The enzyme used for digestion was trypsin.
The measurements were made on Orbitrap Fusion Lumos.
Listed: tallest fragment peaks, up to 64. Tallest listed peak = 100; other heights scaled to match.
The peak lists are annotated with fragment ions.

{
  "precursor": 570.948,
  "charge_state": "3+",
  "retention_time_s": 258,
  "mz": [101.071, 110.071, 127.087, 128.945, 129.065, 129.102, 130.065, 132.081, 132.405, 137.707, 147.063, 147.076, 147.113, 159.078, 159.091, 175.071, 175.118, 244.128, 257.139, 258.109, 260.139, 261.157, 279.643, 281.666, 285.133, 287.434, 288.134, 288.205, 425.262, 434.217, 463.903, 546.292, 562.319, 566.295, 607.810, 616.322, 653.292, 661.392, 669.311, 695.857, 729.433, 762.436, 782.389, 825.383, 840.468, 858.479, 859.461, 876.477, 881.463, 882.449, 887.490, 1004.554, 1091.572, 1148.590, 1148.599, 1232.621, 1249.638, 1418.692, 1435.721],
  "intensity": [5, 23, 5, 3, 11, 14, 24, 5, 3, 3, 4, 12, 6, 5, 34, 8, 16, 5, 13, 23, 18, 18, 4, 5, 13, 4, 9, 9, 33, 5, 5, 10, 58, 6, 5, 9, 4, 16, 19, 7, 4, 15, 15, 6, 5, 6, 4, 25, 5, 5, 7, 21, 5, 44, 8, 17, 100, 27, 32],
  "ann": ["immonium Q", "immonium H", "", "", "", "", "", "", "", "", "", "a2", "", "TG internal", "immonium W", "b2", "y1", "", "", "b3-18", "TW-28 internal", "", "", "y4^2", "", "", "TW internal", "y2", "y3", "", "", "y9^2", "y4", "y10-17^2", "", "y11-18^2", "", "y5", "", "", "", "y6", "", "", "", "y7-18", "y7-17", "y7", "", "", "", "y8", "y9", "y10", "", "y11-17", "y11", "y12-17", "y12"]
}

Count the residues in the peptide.
The peptide is 15 residues long.

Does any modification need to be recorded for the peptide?
Negative.

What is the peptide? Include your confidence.
SSTWTGSQNTVHHIR - confident, 99%

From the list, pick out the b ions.
b2.

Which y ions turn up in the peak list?
y1, y2, y3, y4, y5, y6, y7, y8, y9, y10, y11 and y12.